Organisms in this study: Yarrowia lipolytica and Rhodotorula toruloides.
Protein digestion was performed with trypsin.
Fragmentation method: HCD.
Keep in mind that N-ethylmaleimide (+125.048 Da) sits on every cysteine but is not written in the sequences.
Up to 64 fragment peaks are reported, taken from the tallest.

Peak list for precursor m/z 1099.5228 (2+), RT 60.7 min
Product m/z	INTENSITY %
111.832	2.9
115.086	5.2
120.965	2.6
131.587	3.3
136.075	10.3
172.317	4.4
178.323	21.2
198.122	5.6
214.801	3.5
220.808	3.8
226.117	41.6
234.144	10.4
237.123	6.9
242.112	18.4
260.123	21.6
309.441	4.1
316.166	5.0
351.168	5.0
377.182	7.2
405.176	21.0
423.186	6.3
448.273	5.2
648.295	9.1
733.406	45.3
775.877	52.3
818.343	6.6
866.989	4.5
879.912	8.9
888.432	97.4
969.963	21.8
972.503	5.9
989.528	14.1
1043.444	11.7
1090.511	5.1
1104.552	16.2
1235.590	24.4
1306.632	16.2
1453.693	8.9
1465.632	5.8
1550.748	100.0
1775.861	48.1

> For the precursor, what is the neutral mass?
By the relation M = (m/z − 1.00728) × 2, M is 2197.031 Da.

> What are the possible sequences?
SATYPQPFAMDQQPSTTLSK
Match confidence: 99%

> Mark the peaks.
y(14) = 1550.748, y(16)²⁺ = 888.432, y(14)²⁺ = 775.877, y(16) = 1775.861, y(7) = 733.406, int. PQ = 226.117, y(11) = 1235.590, y(17)²⁺ = 969.963, b(3) = 260.123, b(4)-H2O = 405.176, b(3)-H2O = 242.112, y(10) = 1104.552, y(12) = 1306.632, y(9) = 989.528, y(2) = 234.144, immonium Y = 136.075, b(6) = 648.295, y(13) = 1453.693, y(16)-NH3²⁺ = 879.912, b(4) = 423.186, y(9)-NH3 = 972.503, b(13) = 1465.632, int. PQ-CO = 198.122, y(4) = 448.273, precursor-H2O²⁺ = 1090.511, int. PFA = 316.166